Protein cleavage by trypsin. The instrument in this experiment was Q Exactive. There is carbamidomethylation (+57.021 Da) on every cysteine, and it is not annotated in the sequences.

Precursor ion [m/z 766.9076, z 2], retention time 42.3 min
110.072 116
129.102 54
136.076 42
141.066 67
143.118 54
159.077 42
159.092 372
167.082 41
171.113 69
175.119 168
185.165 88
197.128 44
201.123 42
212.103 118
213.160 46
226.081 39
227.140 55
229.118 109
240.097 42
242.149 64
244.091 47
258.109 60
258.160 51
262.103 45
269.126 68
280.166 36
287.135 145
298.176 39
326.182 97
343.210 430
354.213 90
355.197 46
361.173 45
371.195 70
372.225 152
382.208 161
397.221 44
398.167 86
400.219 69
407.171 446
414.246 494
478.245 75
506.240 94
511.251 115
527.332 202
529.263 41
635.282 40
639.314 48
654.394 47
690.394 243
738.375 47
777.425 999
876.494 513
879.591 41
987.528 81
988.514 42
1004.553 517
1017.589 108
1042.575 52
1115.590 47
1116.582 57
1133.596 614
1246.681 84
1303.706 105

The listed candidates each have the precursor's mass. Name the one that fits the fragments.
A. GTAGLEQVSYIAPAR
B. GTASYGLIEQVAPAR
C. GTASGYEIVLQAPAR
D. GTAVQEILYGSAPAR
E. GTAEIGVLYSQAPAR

Option A. Matched ions (b and y): 15 for A, 5 for B, 5 for C, 5 for D and 7 for E.

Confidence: secure, 99%
Fragment matches: 136.076 imm Y; 141.066 b2-H2O+; 143.118 int GL-CO; 159.077 b2+; 171.113 int GL; 175.119 y1+; 212.103 b3-H2O+; 240.097 int EQ-H2O; 242.149 int AGL; 258.109 int EQ; 269.126 b4-H2O+; 287.135 b4+; 326.182 y3-NH3+; 343.210 y3+; 371.195 int LEQ; 372.225 a5+; 382.208 b5-H2O+; 397.221 y4-NH3+; 400.219 b5+; 414.246 y4+; 511.251 b6-H2O+; 527.332 y5+; 529.263 b6+; 639.314 b7-H2O+; 690.394 y6+; 738.375 b8-H2O+; 777.425 y7+; 876.494 y8+; 987.528 y9-NH3+; 1004.553 y9+; 1115.590 y10-H2O+; 1133.596 y10+; 1246.681 y11+; 1303.706 y12+